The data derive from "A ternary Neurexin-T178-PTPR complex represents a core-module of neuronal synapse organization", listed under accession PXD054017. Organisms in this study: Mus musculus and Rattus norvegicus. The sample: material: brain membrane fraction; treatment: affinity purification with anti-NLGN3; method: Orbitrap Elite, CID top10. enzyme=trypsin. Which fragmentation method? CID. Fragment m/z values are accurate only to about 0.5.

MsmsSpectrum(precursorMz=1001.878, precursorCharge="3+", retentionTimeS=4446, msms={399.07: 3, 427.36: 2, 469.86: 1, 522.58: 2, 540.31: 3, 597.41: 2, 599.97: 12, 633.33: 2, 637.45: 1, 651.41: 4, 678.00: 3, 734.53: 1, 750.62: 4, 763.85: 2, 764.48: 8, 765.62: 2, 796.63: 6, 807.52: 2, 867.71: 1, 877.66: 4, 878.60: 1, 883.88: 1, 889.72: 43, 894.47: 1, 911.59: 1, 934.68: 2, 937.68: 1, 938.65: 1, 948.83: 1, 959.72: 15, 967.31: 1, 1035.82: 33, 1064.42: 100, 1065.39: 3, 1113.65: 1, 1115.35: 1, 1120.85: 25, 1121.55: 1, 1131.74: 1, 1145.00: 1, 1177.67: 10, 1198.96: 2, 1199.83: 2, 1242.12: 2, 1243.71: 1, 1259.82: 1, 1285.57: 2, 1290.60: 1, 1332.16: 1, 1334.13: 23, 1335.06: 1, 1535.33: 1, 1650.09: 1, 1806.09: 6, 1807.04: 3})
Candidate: [Formyl]-VPLPSEILGPVDQYLGVPYAAPPIGEKR
Assignment confidence: 85%
Modified residues: formylation on the N-terminus
Elemental formula: C140H219N33O40
Share of listed intensity explained: 83%
Bonds covered: 9 of 27
Residues the ladder does not order: P2-L3, P4-E6, P10-L15, G16-V17, P18-A21, P22-R28
Peak identities:
- y_7, 796.63
- y_7++, 399.07
- y_11, 1198.96
- y_11++, 599.97
- y_13++, 678.00
- y_19++, 1035.82
- y_20++, 1064.42
- y_21++, 1120.85
- y_25++, 1334.13
- y_25+++, 889.72
- y_27+++, 959.72
- b_6, 651.41
- b_7, 764.48
- b_8, 877.66
- b_9, 934.68
- b_17, 1806.09
- b_7 isotope, 765.62
- b_8 isotope, 878.60
- y_11 isotope, 1199.83
- b_17 isotope, 1807.04